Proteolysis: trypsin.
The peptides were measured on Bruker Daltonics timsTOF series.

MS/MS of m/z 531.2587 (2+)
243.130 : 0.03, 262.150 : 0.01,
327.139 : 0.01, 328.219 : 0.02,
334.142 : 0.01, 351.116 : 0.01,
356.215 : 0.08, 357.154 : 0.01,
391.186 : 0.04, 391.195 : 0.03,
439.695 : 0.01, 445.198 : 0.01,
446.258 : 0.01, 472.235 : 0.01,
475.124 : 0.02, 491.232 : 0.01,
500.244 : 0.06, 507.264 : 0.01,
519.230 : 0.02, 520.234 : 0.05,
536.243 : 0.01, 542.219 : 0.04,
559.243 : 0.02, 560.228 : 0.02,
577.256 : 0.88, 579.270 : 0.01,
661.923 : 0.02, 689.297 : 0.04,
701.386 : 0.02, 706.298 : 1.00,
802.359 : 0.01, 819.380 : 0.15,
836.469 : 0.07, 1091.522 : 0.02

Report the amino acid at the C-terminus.
Arginine, written R.

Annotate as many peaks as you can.
y2 = 262.150, y3 = 391.195, y4 = 520.234, y5 = 577.256, y6 = 706.298, y7 = 819.380, b2 = 243.130, b3 = 356.215, y5-H2O = 559.243, y5-NH3 = 560.228, y7-NH3 = 802.359, a3 = 328.219

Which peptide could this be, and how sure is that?
ELLEGEESR [secure]

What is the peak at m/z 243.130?
The identity of the m/z 243.130 peak is b2: the first 2 residues (EL), charge 1+.

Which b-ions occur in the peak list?
b2 and b3.

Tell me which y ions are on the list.
y2, y3, y4, y5, y6 and y7.